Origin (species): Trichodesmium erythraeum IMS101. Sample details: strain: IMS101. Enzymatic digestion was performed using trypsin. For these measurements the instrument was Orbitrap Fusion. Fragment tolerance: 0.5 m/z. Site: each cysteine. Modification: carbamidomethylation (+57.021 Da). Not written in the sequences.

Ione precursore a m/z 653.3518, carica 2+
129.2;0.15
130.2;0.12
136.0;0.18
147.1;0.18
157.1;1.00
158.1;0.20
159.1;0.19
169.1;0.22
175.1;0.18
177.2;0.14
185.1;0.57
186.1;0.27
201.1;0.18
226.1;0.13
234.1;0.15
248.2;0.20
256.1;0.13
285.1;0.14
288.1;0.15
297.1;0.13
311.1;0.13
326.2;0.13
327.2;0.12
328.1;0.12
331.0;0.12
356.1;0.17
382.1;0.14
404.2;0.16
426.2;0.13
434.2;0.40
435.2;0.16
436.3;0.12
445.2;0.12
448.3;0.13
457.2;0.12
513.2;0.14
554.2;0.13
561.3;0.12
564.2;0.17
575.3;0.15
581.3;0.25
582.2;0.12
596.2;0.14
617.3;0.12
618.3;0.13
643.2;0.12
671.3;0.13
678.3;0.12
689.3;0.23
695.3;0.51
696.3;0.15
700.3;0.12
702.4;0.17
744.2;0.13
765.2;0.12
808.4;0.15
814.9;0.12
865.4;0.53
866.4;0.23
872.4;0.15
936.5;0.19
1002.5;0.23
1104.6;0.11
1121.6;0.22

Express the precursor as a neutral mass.
Subtract 1.00728 from the m/z and multiply the result by 2: 1304.689 Da.

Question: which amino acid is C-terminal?
It is lysine (K).

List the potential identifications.
AIANAGINFWTK, probability 99%

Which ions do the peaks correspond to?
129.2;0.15 [unassigned]
130.2;0.12 [unassigned]
136.0;0.18 [unassigned]
147.1;0.18 [y1]
157.1;1.00 [a2]
158.1;0.20 [unassigned]
159.1;0.19 [unassigned]
169.1;0.22 [unassigned]
175.1;0.18 [unassigned]
177.2;0.14 [unassigned]
185.1;0.57 [b2]
186.1;0.27 [unassigned]
201.1;0.18 [unassigned]
226.1;0.13 [unassigned]
234.1;0.15 [unassigned]
248.2;0.20 [y2]
256.1;0.13 [b3]
285.1;0.14 [unassigned]
288.1;0.15 [unassigned]
297.1;0.13 [unassigned]
311.1;0.13 [unassigned]
326.2;0.13 [unassigned]
327.2;0.12 [unassigned]
328.1;0.12 [unassigned]
331.0;0.12 [unassigned]
356.1;0.17 [unassigned]
382.1;0.14 [unassigned]
404.2;0.16 [unassigned]
426.2;0.13 [unassigned]
434.2;0.40 [y3]
435.2;0.16 [y3+i]
436.3;0.12 [unassigned]
445.2;0.12 [unassigned]
448.3;0.13 [unassigned]
457.2;0.12 [unassigned]
513.2;0.14 [unassigned]
554.2;0.13 [unassigned]
561.3;0.12 [y10(2+)]
564.2;0.17 [y4-NH3]
575.3;0.15 [unassigned]
581.3;0.25 [y4]
582.2;0.12 [y4+i]
596.2;0.14 [unassigned]
617.3;0.12 [unassigned]
618.3;0.13 [unassigned]
643.2;0.12 [unassigned]
671.3;0.13 [unassigned]
678.3;0.12 [y5-NH3]
689.3;0.23 [unassigned]
695.3;0.51 [y5]
696.3;0.15 [y5+i]
700.3;0.12 [unassigned]
702.4;0.17 [unassigned]
744.2;0.13 [unassigned]
765.2;0.12 [unassigned]
808.4;0.15 [y6]
814.9;0.12 [unassigned]
865.4;0.53 [y7]
866.4;0.23 [y7+i]
872.4;0.15 [b9]
936.5;0.19 [y8]
1002.5;0.23 [unassigned]
1104.6;0.11 [y10-NH3]
1121.6;0.22 [y10]

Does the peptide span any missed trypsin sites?
No, none.

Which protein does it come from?
Beta-monoglucosyldiacylglycerol synthase (Tery_2749, Q110Z2), residues 248 to 259.